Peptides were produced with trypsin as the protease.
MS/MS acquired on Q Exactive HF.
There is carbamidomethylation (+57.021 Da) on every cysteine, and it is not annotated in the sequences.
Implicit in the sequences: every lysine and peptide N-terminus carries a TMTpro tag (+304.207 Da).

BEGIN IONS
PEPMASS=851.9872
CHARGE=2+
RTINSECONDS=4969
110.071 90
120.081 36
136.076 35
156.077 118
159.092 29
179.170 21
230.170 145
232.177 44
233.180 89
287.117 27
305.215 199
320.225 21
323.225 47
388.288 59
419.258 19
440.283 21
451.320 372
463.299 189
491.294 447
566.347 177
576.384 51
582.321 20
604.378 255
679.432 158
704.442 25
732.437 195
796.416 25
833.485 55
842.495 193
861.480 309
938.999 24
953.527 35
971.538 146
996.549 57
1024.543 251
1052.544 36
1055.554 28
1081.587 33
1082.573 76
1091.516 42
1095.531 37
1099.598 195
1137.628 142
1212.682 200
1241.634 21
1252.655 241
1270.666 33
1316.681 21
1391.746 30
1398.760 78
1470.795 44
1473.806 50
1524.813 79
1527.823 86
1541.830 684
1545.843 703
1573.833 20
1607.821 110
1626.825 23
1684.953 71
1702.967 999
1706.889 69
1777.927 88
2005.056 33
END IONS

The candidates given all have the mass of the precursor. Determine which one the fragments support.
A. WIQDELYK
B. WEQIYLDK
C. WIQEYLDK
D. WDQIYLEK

The answer is C, WIQEYLDK.

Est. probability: 99%
Identified fragments: 451.32 (y1), 566.35 (y2), 679.43 (y3), 842.50 (y4), 971.54 (y5), 1099.60 (y6), 1212.68 (y7), 491.29 (b1), 604.38 (b2), 732.44 (b3), 861.48 (b4), 1024.54 (b5), 1137.63 (b6), 1252.66 (b7), 953.53 (y5-H2O), 1081.59 (y6-H2O), 1082.57 (y6-NH3), 463.30 (a1), 576.38 (a2), 704.44 (a3), 833.49 (a4), 996.55 (a5), 1702.97 (p), 136.08 (Y immonium), 159.09 (W immonium), 305.22 (whole tag)